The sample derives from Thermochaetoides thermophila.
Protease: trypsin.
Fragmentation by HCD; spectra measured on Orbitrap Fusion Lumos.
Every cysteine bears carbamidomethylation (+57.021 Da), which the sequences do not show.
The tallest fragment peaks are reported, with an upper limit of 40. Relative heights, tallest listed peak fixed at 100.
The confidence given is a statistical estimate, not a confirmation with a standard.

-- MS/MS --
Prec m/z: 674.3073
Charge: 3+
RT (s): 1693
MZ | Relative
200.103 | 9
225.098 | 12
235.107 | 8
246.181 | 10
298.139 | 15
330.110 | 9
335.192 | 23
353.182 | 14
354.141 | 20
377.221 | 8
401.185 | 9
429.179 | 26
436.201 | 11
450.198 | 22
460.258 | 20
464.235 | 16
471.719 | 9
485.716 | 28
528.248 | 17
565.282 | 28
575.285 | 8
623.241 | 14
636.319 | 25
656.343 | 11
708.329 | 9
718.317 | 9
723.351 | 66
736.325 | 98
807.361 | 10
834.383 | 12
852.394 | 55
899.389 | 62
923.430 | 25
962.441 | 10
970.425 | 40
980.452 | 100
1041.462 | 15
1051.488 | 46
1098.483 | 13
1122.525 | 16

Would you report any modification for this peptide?
No, nothing to report.

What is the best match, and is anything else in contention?
  SHEPDGLYAAGAESATESTK, near certain, 99%

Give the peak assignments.
internal-AAG = 200.103, b2 = 225.098, internal-YA = 235.107, y3 = 335.192, b3 = 354.141, b8++ = 450.198, y4 = 464.235, b9++ = 485.716, y5 = 565.282, b6 = 623.241, y6 = 636.319, a7 = 708.329, b7-H2O = 718.317, y7 = 723.351, b7 = 736.325, y17++ = 834.383, y8 = 852.394, b8 = 899.389, y9 = 923.430, y10-H2O = 962.441, b9 = 970.425, y10 = 980.452, b10 = 1041.462, y11 = 1051.488, b11 = 1098.483, y12 = 1122.525

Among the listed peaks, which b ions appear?
b2, b3, b6, b7, b8, b9, b10 and b11.

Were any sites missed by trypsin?
There are none.

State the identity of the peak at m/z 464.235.
The annotation at m/z 464.235 is y4, which stands for the last 4 residues (ESTK), charge 1+.

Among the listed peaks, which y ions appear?
y3, y4, y5, y6, y7, y8, y9, y10, y11, y12 and y17.